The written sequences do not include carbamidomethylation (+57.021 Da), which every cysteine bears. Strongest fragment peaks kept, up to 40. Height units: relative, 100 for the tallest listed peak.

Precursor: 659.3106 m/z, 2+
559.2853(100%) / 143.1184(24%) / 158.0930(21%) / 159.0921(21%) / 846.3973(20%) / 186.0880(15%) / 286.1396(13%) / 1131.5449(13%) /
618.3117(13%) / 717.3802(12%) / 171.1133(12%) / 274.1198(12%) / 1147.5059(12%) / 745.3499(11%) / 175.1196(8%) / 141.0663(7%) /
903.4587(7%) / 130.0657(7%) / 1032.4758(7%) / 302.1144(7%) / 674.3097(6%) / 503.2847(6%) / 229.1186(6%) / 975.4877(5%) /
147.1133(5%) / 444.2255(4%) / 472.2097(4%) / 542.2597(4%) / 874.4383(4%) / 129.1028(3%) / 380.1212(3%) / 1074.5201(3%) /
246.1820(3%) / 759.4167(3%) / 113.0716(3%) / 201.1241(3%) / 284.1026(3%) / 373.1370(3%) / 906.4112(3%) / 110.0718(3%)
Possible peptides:
#1 AVDWTADPGTER, 90%
Formula: C56H84N16O21
Calculated monoisotopic mass: 1316.5997 Da
Error: +5.3 ppm
Intensity explained: 68%
Bonds covered: 7 of 11
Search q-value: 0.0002
Source protein: NAD/NADP-dependent betaine aldehyde dehydrogenase (betB1, A0ABY3Z0Z9)
Position in protein: 261-272
Fragment assignments:
559.2853(100%) y5 / 143.1184(24%) a2 / 158.0930(21%) y1-NH3 / 159.0921(21%) imm(W) / 846.3973(20%) y8 / 186.0880(15%) unknown / 286.1396(13%) b3 / 1131.5449(13%) unknown /
618.3117(13%) unknown / 717.3802(12%) unknown / 171.1133(12%) b2 / 274.1198(12%) DW-CO internal / 1147.5059(12%) y10 / 745.3499(11%) y7 / 175.1196(8%) y1 / 141.0663(7%) unknown /
903.4587(7%) unknown / 130.0657(7%) unknown / 1032.4758(7%) y9 / 302.1144(7%) DW internal / 674.3097(6%) y6 / 503.2847(6%) unknown / 229.1186(6%) unknown / 975.4877(5%) unknown /
147.1133(5%) unknown / 444.2255(4%) y4-H2O / 472.2097(4%) unknown / 542.2597(4%) y5-NH3 / 874.4383(4%) unknown / 129.1028(3%) unknown / 380.1212(3%) unknown / 1074.5201(3%) unknown /
246.1820(3%) unknown / 759.4167(3%) unknown / 113.0716(3%) unknown / 201.1241(3%) unknown / 284.1026(3%) unknown / 373.1370(3%) unknown / 906.4112(3%) unknown / 110.0718(3%) unknown

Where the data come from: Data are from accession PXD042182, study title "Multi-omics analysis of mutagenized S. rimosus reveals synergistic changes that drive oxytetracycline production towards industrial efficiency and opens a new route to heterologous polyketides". The sample originates from Streptomyces rimosus subsp. rimosus. Recorded for this sample: material: cells. Proteins were cut into peptides with trypsin. The data come from Q Exactive HF. The software merged each recognised isotope cluster into one peak at charge 1.